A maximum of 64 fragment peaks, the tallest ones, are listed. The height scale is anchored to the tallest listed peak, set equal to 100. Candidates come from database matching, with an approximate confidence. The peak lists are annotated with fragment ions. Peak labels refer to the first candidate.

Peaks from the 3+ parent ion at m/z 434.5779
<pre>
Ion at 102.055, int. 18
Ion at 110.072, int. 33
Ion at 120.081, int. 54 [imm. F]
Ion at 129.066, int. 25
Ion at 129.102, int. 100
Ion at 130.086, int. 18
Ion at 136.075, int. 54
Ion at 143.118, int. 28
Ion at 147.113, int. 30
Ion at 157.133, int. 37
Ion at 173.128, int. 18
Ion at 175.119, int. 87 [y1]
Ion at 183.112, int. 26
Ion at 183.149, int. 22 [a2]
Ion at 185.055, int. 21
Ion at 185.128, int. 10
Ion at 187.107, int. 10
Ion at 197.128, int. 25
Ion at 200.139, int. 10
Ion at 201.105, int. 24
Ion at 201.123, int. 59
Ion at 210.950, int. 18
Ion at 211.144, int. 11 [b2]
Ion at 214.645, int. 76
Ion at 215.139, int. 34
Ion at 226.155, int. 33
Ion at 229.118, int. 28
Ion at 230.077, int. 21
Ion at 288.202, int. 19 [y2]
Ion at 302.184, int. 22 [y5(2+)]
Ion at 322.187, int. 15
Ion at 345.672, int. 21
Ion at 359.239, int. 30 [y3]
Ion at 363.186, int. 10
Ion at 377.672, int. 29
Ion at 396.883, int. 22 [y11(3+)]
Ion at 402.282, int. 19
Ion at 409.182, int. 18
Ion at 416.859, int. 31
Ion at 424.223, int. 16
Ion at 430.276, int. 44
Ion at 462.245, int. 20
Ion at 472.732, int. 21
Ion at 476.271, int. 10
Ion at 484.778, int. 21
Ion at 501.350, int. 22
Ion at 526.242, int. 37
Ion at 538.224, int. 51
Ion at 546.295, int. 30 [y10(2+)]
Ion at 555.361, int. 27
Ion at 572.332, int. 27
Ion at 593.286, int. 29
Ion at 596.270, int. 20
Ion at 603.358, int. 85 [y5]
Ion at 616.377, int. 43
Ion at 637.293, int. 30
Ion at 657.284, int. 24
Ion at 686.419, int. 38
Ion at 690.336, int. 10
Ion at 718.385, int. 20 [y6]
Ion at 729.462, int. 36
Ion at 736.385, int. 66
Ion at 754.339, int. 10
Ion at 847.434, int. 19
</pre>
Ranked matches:
1) IPTGSKDPFALR (confidence 99%)
Modified residues: none
Formula: C59H96N16O17
Precursor error: -1.6 ppm
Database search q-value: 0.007
Stretches of unproven order: T3-K6, P8-F9

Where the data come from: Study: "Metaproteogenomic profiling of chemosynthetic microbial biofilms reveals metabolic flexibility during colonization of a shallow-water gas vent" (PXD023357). Metaproteogenomic study of filamentous chemosynthetic microbial biofilms at a shallow-water CO2/H2S gas vent, comparing a young biofilm (grown 4 days on glass slides) with an established filament community on rocks. One sample of each stage was analysed by label-free metaproteomics, with metagenomes used for protein identification. The sample: organism: microbial mat metagenome (Epsilon- and Gammaproteobacteria); material: filamentous microbial biofilm; setting: shallow-water marine gas vent, about 3 m depth; extract: total protein, Laemmli buffer and urea, in-gel trypsin digest; method: label-free nanoLC-MS/MS, C18, Q Exactive HF, data-dependent acquisition. Proteins were cut into peptides with trypsin.